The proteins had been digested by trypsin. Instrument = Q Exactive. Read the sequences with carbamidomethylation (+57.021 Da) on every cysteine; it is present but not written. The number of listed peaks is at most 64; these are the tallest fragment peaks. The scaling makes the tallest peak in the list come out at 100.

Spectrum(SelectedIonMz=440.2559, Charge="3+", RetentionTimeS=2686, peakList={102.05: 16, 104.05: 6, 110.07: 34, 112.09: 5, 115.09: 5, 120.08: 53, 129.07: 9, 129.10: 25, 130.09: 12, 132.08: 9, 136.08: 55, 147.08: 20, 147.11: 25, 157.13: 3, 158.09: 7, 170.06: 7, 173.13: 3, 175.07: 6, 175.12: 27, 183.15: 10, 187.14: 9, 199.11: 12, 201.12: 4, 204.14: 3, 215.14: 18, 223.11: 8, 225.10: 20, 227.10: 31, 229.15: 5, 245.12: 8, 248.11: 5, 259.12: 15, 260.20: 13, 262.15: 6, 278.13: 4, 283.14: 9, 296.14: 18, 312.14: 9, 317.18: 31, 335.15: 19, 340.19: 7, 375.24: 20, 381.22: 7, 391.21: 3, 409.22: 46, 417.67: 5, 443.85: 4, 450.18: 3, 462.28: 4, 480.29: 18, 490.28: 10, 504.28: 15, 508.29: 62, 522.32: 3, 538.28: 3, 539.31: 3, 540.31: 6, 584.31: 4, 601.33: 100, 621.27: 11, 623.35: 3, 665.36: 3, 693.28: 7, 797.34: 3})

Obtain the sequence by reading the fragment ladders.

The precursor's neutral mass is 1317.746 Da, given m/z 440.2559 and charge 3+.

The y series is read from the C-terminus and starts from water plus a proton (19.018):
y1 175.12: +156.10 = R
y2 262.15: +87.03 = S
y3 375.24: +113.09 = L/I
y4 504.28: +129.04 = E
y5 601.33: +97.05 = P
Beyond the last y ion, up to the whole peptide (MH+): 717.42 = a gap of unknown composition

Here is the b series, read from the N-terminus and starting from a proton (1.007):
b2 225.10: +224.09 = a gap consistent with H + S
b3 296.14: +71.04 = A
b4 409.22: +113.08 = L/I
b5 508.29: +99.07 = V

b 508.29 plus y 601.33 differs from the neutral mass plus two protons by 210.14 = a gap consistent with L/I + P

The steps fix (224.09 Da)ALV(210.14 Da)PELSR, where a mass stands for residues that they leave open. Mass does not tell L from I, so L stands for either.

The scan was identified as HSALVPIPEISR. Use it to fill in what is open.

- HS: calculated 224.091, observed 224.09
- PI: calculated 210.137, observed 210.14
The whole peptide comes to 1317.740 Da, against 1317.746 measured.

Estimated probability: 99%
Peak annotations: [(175.12, "y1"), (262.15, "y2"), (375.24, "y3"), (504.28, "y4"), (601.33, "y5"), (225.10, "b2"), (296.14, "b3"), (409.22, "b4"), (508.29, "b5"), (158.09, "y1-NH3"), (245.12, "y2-NH3"), (584.31, "y5-NH3"), (278.13, "b3-H2O"), (490.28, "b5-H2O"), (381.22, "a4"), (480.29, "a5"), (173.13, "int. IS-CO"), (199.11, "int. PE-CO"), (201.12, "int. IS"), (227.10, "int. PE"), (340.19, "int. IPE"), (102.05, "immonium E"), (110.07, "immonium H"), (112.09, "immonium R-NH3")]